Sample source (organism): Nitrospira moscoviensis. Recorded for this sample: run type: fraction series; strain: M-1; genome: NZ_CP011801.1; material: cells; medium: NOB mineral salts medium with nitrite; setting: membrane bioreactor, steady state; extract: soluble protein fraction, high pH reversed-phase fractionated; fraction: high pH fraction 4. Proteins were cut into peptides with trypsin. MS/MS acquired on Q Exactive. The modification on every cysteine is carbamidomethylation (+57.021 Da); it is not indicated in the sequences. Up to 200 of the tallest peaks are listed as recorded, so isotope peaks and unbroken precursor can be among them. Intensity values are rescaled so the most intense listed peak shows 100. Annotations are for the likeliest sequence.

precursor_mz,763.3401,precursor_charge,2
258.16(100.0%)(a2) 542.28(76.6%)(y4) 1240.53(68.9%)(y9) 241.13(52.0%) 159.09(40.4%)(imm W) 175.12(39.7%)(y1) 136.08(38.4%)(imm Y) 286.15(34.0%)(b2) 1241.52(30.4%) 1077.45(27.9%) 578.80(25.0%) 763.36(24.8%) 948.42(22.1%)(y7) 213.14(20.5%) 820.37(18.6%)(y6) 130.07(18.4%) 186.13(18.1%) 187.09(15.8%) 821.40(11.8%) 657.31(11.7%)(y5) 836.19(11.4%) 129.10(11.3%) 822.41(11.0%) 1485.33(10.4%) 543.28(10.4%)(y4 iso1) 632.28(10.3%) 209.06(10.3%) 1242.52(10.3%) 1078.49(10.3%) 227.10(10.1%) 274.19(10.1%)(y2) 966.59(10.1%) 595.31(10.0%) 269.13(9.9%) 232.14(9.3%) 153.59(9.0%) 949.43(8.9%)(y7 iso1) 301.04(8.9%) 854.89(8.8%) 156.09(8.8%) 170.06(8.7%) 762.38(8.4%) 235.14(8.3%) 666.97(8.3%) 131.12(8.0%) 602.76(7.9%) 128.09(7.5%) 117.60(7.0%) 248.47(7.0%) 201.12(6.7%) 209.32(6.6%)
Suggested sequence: WVYEQYDHMVR [probable, 90%]
Chemical formula: C70H96N18O19S; Monoisotopic mass: 1524.6820 Da; Precursor mass error: -10.7 ppm; Matched intensity: 49%; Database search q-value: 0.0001; From protein: Phosphoribosylformylglycinamidine synthase subunit PurL (purL, A0A0K2G9U4); Location: 416-426; Protein's organism: Nitrospira moscoviensis; Neutral mass: 1524.666 Da; Order not fixed by the main ion series: W1-V2, Y3-E4, H8-M9